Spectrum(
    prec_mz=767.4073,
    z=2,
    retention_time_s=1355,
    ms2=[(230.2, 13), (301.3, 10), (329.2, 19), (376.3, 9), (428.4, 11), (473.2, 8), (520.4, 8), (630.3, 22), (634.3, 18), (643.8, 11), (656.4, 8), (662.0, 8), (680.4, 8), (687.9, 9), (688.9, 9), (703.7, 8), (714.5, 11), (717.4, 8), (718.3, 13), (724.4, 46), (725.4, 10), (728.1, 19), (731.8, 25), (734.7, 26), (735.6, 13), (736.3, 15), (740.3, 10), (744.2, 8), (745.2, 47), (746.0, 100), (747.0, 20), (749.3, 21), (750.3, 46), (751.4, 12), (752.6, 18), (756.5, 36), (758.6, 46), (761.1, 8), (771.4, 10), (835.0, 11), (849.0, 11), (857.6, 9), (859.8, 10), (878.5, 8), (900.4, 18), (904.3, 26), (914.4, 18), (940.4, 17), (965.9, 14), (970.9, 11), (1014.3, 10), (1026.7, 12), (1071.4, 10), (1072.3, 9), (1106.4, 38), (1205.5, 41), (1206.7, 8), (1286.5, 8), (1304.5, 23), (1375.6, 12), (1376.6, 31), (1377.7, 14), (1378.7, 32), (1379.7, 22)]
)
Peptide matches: {"(tmt)-VVC(nem)DENGSK(tmt)": "firm"}
Formula: C59[13C]8H110N14[15N]2O22S
Theoretical neutral mass: 1532.7910 Da
Intensity explained: 23%
Cleavages seen: 8 of 8
Peak annotations: 376.3 is y1, 520.4 is y3, 634.3 is y4, 878.5 is y6, 1106.4 is y7, 1205.5 is y8, 329.2 is b1, 428.4 is b2, 656.4 is b3, 771.4 is b4, 900.4 is b5, 1014.3 is b6, 1071.4 is b7, 301.3 is a1, 758.6 is precursor-H2O(2+), 1206.7 is y8 13C

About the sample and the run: Sample from Mus musculus. The protein sample was treated with trypsin for digestion. The instrument was LTQ Orbitrap Velos, and the fragmentation method was CID. Fragment m/z values are accurate only to about 0.5.